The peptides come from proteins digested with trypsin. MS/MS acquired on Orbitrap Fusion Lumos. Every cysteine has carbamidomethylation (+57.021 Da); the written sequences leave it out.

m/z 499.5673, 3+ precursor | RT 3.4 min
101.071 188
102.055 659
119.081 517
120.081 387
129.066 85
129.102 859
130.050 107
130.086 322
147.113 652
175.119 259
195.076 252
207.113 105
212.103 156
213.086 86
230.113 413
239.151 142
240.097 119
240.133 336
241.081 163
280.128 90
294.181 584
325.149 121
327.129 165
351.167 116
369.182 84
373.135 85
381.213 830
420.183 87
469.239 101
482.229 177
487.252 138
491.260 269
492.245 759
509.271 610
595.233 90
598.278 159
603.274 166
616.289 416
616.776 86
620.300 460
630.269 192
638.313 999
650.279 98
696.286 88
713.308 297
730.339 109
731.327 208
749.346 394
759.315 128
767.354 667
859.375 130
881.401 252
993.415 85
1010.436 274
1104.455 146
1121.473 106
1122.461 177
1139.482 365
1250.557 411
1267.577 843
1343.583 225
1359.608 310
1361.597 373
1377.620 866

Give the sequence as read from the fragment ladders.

The precursor at m/z 499.5673 with charge 3+ has a neutral mass of 1495.680 Da.

y ions: C-terminus first, starting mass water plus a proton (19.018):
y1 147.113: +128.095 = K
y2 294.181: +147.068 = F
y3 381.213: +87.032 = S
y4 509.271: +128.058 = Q
y5 638.313: +129.042 = E
y6 767.354: +129.041 = E
y7 881.401: +114.047 = N
y8 1010.436: +129.035 = E
y9 1139.482: +129.046 = E
y10 1267.577: +128.095 = K
Step from the final y ion to the whole peptide (MH+): 229.11 = a mass that would fit Q + T

From a start of one proton (1.007), the b ions read from the N-terminal end:
b2 230.113: +229.106 = a mass that would fit Q + T
b4 487.252: +257.139 = a mass that would fit E + K, or R + T
b5 616.289: +129.037 = E
b6 730.339: +114.050 = N
b7 859.375: +129.036 = E

From these steps alone: [gap 229.106]KEENEEQSFK.

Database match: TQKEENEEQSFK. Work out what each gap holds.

TQ weighs 229.106, for the gap of 229.106.
Calculated mass 1495.679 Da; observed 1495.680 Da.

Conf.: very high
Peak annotations: y(5) = 638.31; y(11)-H2O = 1377.62; y(1)-H2O = 129.10; y(10) = 1267.58; y(3) = 381.21; y(4)-NH3 = 492.25; y(6) = 767.35; Imm-E = 102.06; y(1) = 147.11; y(4) = 509.27; y(2) = 294.18; y(5)-H2O = 620.30; b(5) = 616.29; b(2) = 230.11; y(10)-NH3 = 1250.56; y(6)-H2O = 749.35; Imm-F = 120.08; y(9) = 1139.48; y(1)-NH3 = 130.09; b(6)-NH3 = 713.31; y(8) = 1010.44; y(4)-H2O = 491.26; y(7) = 881.40; Imm-Q = 101.07; y(9)-NH3 = 1122.46; b(5)-H2O = 598.28; b(2)-H2O = 212.10; b(4) = 487.25; b(7) = 859.38; b(6) = 730.34; y(9)-H2O = 1121.47; b(4)-H2O = 469.24; b(2)-NH3 = 213.09; internal EEN = 373.14; y(8)-NH3 = 993.42